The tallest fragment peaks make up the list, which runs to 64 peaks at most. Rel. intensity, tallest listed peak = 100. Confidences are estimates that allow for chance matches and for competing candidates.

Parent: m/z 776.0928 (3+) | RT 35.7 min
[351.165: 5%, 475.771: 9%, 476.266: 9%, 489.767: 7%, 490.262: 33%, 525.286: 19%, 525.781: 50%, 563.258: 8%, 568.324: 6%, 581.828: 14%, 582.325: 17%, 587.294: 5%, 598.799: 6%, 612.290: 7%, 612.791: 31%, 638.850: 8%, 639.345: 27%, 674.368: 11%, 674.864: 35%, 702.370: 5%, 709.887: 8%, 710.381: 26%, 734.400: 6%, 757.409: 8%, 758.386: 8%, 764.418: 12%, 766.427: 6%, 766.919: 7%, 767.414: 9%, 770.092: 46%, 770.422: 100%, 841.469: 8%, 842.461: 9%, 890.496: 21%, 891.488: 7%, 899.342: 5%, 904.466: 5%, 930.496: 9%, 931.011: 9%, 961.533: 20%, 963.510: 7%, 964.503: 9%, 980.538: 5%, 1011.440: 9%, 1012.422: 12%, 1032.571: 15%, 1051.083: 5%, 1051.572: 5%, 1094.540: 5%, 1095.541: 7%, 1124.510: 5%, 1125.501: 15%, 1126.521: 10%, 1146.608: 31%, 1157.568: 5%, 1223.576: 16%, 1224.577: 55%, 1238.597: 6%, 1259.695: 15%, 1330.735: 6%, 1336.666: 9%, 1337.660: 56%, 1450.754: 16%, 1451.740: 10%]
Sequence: QPAAVHALAHAINAALGNTGTTVK (prob. 90%)
PTMs: none
Chemical formula: C101H168N32O31
Calculated monoisotopic mass: 2325.2553 Da
Precursor error: +0.5 ppm
Bonds covered: 8 of 23
Peaks accounted for: b4-NH3 at 351.165 | int. PAAVH at 476.266 | b10-H2O++ at 489.767 | b10-NH3++ at 490.262 | b11-H2O++ at 525.286 | b11-NH3++ at 525.781 | b12-H2O++ at 581.828 | b12-NH3++ at 582.325 | b6-NH3 at 587.294 | b13-H2O++ at 638.850 | b13-NH3++ at 639.345 | b14-H2O++ at 674.368 | b14-NH3++ at 674.864 | b15-H2O++ at 709.887 | b15-NH3++ at 710.381 | y15++ at 734.400 | b16-H2O++ at 766.427 | b16-NH3++ at 766.919 | b16-NH3++ isotope at 767.414 | precursor-H2O+++ at 770.092 | precursor-NH3+++ at 770.422 | b9-H2O at 841.469 | b9-NH3 at 842.461 | y9 at 890.496 | y10 at 961.533 | y11 at 1032.571 | y22++ at 1051.083 | y12 at 1146.608 | y13 at 1259.695 | y14 at 1330.735

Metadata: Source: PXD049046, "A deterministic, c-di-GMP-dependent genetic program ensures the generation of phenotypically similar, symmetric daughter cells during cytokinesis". The sample is from Myxococcus xanthus. Sample conditions: material: cells; treatment: biotin 100 µM and cephalexin 35 µg/ml; time: 4 h; medium: 1% CTT liquid medium; extract: streptavidin enrichment of biotinylated proteins, on-bead tryptic digest. Enzyme: trypsin. MS/MS on Orbitrap Exploris 480, fragmentation by HCD.